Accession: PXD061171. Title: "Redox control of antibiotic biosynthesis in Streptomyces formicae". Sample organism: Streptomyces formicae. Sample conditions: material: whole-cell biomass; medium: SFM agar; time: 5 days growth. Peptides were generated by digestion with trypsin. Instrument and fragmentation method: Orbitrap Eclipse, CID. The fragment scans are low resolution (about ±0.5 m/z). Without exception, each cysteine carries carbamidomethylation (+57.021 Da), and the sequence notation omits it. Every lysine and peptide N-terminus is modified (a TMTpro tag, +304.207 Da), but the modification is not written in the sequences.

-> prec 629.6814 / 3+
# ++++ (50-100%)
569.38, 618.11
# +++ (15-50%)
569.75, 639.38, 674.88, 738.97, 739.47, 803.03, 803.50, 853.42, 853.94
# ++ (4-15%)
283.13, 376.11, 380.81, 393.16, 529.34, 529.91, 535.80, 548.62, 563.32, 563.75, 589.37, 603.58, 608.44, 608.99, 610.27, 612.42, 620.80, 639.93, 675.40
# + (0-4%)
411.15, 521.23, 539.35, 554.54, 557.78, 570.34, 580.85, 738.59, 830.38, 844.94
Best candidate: VTVRPSIGYAQQTY, 99%
Elemental formula: C79[13C]7H136N20[15N]2O25
Monoisotopic mass: 1886.0223 Da
Cleavages seen: 7 of 13
Protein: Serine protease (KY5_7358c, A0A291QLI5)
Residues: 258-271
Assignments:
mz,ion
283.13,y2
411.15,y3
539.35,y4
610.27,y5
830.38,y7
380.81,b4^2
529.34,b7^2
639.38,b9^2
674.88,b10^2
738.97,b11^2
803.03,b12^2
853.42,b13^2
393.16,y3-H2O
521.23,y4-H2O